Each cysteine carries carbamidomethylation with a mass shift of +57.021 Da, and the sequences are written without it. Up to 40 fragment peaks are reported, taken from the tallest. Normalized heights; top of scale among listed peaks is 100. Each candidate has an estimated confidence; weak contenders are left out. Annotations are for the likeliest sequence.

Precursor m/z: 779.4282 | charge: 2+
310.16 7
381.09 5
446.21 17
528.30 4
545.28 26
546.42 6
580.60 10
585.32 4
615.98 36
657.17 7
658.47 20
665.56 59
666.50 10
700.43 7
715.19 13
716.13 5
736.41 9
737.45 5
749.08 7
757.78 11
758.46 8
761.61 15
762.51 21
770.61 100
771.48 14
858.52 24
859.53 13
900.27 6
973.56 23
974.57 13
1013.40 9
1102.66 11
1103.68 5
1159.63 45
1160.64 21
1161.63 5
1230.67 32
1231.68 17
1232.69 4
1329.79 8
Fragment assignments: y4 at 446.21, y5 at 545.28, y6 at 658.47, y7 at 771.48, y8 at 858.52, y9 at 973.56, y10 at 1102.66, y11 at 1159.63, y11(2+) at 580.60, y12 at 1230.67, y12(2+) at 615.98, y13 at 1329.79, y13(2+) at 665.56, y14(2+) at 715.19, b6 at 585.32, b7 at 700.43, b10 at 1013.40, y5-NH3 at 528.30, b3-H2O at 310.16, b4-H2O at 381.09, precursor-H2O(2+) at 770.61, y5 13C at 546.42, y8 13C at 859.53, y9 13C at 974.57, y10 13C at 1103.68, y11 13C at 1160.64, y12 13C at 1231.68
Best candidate: EVVAGEDSLIVNGKK (0.99)
Monoisotopic mass: 1556.8410 Da
Precursor error: +0.6 ppm
Matched intensity: 83%
Bonds covered: 11 of 14
Source protein: Glyceraldehyde-3-phosphate dehydrogenase 2 (gapB, O34425)
Protein positions: 57-71
Organism: Bacillus subtilis
Stretches of unproven order: N12-K15

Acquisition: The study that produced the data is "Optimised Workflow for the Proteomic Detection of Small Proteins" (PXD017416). The sample was sourced from Bacillus subtilis subsp. subtilis str. 168. Sample details: strain: 168 trp+; material: cells; extract: Lys-C digest; method: LTQ Orbitrap Elite, CID. Fragmentation was carried out by CID. Fragment masses are of low resolution, good to about 0.5 m/z.